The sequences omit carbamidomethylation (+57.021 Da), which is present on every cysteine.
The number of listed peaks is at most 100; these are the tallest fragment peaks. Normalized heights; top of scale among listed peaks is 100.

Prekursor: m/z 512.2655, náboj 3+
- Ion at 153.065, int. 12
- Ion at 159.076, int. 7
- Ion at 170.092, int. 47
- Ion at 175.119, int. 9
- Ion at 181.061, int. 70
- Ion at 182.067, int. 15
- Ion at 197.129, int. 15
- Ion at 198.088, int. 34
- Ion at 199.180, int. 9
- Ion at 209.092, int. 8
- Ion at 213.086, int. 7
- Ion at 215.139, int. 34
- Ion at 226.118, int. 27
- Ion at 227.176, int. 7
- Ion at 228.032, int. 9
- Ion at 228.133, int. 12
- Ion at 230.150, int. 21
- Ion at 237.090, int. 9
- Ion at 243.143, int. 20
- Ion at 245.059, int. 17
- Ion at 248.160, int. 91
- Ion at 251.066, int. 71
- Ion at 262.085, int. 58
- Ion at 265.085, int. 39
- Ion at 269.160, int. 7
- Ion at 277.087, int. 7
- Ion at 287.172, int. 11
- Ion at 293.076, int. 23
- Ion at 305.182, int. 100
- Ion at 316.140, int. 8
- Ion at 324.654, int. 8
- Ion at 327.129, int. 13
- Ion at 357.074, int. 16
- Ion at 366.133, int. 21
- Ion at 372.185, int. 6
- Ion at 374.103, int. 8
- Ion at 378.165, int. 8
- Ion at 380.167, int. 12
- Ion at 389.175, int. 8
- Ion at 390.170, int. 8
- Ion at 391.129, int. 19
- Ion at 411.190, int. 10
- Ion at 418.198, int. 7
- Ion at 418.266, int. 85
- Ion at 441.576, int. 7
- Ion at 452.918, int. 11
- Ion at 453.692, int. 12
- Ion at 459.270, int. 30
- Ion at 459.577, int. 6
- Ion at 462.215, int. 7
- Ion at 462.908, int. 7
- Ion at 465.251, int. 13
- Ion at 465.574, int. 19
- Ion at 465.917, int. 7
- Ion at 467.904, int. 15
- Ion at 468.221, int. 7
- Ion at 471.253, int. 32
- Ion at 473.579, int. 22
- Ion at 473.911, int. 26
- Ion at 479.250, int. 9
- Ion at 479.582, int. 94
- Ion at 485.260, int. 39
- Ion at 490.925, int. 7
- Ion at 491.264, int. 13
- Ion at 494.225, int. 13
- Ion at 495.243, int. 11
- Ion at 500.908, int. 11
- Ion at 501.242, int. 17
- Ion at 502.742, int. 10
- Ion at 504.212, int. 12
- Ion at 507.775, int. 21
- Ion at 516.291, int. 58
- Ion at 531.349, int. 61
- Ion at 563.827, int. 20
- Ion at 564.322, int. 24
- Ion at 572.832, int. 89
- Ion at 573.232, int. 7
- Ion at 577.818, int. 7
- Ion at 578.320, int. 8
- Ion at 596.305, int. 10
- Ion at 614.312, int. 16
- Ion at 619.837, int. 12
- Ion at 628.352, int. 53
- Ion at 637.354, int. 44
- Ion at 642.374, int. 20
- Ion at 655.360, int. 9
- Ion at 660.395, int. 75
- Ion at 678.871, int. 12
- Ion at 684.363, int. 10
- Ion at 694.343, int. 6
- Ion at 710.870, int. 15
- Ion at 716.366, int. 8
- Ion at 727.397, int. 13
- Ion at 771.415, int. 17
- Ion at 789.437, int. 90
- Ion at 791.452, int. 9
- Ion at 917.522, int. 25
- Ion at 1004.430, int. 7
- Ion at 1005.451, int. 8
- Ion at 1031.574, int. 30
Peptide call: NM(+15.99)EINKEELLGTK (near certain)
Calculated mass: 1533.7709 Da; Precursor mass error: +2.5 ppm; Matched intensity: 56%; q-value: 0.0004; Protein match: Small ribosomal subunit protein mS35 (MRPS35, P82673); Residues: 275-287
Marked peaks: 305.182 = y3; 248.160 = y2; 789.437 = y7; 572.832 = y10^2; 418.266 = y4; 660.395 = y6; 531.349 = y5; 262.085 = b2; 516.291 = y9^2; 628.352 = y11-H2O^2; 637.354 = y11^2; 485.260 = internal EELL; 198.088 = b2-CH4SO; 459.270 = y8^2; 1031.574 = y9; 917.522 = y8; 564.322 = y10-NH3^2; 230.150 = y2-H2O; 507.775 = y9-NH3^2; 563.827 = y10-H2O^2; 243.143 = internal NK; 642.374 = y6-H2O; 391.129 = b3; 771.415 = y7-H2O; 245.059 = b2-NH3; 710.870 = y12^2; 327.129 = b3-CH4SO; 504.212 = b4; 678.871 = y12-CH4SO^2; 228.133 = internal IN; 287.172 = y3-H2O; 199.180 = internal LL-CO; 390.170 = internal M(+15.99)EI; 374.103 = b3-NH3; 227.176 = internal LL; 1004.430 = b8; 159.076 = internal GT; 277.087 = internal M(+15.99)E; 372.185 = internal NKE

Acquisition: Biological source: Homo sapiens. The protease here was trypsin. Mass spectrometer: Orbitrap Exploris 480. Fragmentation method: HCD.